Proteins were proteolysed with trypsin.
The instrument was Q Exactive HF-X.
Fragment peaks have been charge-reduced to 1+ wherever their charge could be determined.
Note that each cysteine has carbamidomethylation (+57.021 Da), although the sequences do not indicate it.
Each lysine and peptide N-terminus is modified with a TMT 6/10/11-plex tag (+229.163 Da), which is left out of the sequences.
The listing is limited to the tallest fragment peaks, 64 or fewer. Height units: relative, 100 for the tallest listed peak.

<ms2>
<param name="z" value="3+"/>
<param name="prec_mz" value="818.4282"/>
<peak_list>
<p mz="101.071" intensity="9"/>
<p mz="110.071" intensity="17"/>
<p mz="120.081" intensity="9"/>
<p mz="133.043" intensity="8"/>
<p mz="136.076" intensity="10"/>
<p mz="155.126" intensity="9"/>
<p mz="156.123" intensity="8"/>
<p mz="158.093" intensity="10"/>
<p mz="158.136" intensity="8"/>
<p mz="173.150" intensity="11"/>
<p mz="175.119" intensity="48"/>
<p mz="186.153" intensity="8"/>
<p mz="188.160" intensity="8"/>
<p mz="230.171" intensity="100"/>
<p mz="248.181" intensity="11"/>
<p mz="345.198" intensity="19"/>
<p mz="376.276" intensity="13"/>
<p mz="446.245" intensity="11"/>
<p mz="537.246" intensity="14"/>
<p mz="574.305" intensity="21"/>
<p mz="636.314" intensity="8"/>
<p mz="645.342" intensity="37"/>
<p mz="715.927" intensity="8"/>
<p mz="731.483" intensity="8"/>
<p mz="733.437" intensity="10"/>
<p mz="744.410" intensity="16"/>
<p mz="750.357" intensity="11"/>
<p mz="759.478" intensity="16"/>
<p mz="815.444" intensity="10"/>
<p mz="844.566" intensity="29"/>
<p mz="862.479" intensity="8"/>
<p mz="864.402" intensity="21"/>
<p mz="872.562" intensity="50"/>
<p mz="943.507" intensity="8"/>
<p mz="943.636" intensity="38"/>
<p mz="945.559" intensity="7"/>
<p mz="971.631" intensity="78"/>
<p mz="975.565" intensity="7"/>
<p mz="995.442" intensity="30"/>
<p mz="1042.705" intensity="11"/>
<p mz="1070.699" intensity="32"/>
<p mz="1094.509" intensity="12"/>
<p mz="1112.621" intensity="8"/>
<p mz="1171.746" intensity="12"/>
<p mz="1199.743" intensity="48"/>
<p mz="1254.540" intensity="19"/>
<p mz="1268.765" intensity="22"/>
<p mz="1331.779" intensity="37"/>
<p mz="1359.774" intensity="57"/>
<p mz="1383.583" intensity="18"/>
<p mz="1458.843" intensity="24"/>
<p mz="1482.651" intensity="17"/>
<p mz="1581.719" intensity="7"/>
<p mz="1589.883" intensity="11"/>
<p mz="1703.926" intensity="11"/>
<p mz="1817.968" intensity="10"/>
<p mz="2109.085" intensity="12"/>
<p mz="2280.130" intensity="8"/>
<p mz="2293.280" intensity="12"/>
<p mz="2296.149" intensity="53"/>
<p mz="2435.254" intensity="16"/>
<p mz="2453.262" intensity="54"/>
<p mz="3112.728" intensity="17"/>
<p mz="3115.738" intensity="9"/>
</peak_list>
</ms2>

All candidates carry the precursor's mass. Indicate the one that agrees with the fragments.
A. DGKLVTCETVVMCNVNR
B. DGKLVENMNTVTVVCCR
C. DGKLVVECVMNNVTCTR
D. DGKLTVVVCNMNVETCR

The answer is DGKLVVECVMNNVTCTR, option C. Compare the matched b and y ions: 8 for A, 8 for B, 23 for C and 8 for D.

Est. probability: 0.99
Peak annotations: 133.043 is imm C(cam), 158.093 is y1-NH3, 175.119 is y1, 230.171 is whole tag, 345.198 is b1, 537.246 is y4, 636.314 is y5, 731.483 is a3, 750.357 is y6, 759.478 is b3, 844.566 is a4, 864.402 is y7, 872.562 is b4, 943.636 is a5, 971.631 is b5, 995.442 is y8, 1042.705 is a6, 1070.699 is b6, 1094.509 is y9, 1171.746 is a7, 1199.743 is b7, 1254.540 is y10, 1331.779 is a8, 1359.774 is b8, 1383.583 is y11, 1458.843 is b9, 1482.651 is y12, 1581.719 is y13, 1589.883 is b10, 1703.926 is b11, 1817.968 is b12, 2109.085 is y16, 2453.262 is p